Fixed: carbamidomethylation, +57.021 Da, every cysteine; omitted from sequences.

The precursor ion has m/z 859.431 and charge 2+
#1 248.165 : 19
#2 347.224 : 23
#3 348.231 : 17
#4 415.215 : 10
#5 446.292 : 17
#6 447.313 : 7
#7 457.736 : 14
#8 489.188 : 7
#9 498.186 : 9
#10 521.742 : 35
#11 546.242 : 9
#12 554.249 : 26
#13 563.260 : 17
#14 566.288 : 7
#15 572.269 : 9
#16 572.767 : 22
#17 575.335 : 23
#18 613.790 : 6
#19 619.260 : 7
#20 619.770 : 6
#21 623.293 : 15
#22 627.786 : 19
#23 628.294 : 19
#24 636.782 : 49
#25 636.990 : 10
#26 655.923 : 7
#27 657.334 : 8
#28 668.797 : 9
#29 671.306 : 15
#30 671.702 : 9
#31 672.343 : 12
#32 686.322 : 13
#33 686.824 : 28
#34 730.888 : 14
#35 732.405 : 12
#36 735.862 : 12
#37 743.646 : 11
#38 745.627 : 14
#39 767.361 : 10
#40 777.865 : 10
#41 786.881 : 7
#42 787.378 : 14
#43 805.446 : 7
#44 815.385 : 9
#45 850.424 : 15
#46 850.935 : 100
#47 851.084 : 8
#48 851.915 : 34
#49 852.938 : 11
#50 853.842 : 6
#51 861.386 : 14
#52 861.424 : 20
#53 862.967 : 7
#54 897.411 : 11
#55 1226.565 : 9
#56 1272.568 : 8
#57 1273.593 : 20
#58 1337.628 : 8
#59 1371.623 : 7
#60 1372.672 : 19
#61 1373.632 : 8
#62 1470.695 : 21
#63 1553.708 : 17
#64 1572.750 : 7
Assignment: QERQELEETEVVTK (0.99)
Modifications: none | Theoretical neutral mass: 1716.8530 Da | Explained intensity: 47% | Neutral mass: 1716.847 Da
Peak assignments: y2 (248.17); y3 (347.22); y4 (446.29); y5 (575.34); y7 (805.45); y12++ (730.89); b5 (671.31); b8++ (521.74); b9++ (572.27); b10 (1272.57); b10++ (636.78); b11 (1371.62); b11++ (686.32); b12 (1470.70); b12++ (735.86); y13-NH3 (1572.75); y13-NH3++ (786.88); b6-NH3 (767.36); b9-H2O++ (563.26); b10-H2O++ (627.79); b13-NH3++ (777.87); parent-H2O++ (850.42); parent-NH3++ (850.94)

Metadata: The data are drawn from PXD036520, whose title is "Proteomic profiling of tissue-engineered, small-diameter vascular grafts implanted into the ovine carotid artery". Biological source: Ovis aries. Proteins were subjected to digestion with trypsin. Data were collected on timsTOF Pro.